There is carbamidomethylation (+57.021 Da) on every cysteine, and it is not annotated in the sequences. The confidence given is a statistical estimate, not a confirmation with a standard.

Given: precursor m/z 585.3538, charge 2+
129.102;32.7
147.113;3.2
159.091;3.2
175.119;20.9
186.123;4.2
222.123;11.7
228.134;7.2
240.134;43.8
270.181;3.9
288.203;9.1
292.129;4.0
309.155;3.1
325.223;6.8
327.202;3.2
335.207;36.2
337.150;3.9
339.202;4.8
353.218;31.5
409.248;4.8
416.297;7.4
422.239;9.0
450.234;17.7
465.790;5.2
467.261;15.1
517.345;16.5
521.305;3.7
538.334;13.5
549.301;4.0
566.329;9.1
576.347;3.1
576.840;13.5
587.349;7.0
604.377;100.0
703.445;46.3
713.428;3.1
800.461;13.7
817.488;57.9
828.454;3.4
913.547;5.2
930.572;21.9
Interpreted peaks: y5 604.377, y7 817.488, y6 703.445, b2 240.134, b3-H2O 335.207, b3 353.218, y8 930.572, y1 175.119, b4-NH3 450.234, y4 517.345, b4 467.261, y7-NH3 800.461, a5 538.334, p-NH3 2+ 576.840, b2-H2O 222.123, y2 288.203, b5 566.329, y3 416.297, int LN 228.134, y5-NH3 587.349, a3 325.223, y8 2+ 465.790, y8-NH3 913.547, y7 2+ 409.248, b5-NH3 549.301, int LNV 327.202, p-H2O 2+ 576.347
Sequence: [Gln->pyro-Glu]-QKLNVSTKLR
Confidence in the match: 0.99
Formula: C51H92N16O15
From protein: Myosin-11 (MYH11, P35749)
Position in protein: 1330-1339
Neutral mass: 1168.693 Da
Order taken from the database: Q1-K2

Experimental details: Sample source (organism): Homo sapiens. Sample details: clinical group: histologically normal; time: adult; material: gallbladder; extract: basic reversed-phase peptide fractionation; method: basic reversed-phase fractionation, LTQ Orbitrap Elite; fraction: 11. Peptides were produced with trypsin as the protease. Fragmentation was carried out by HCD.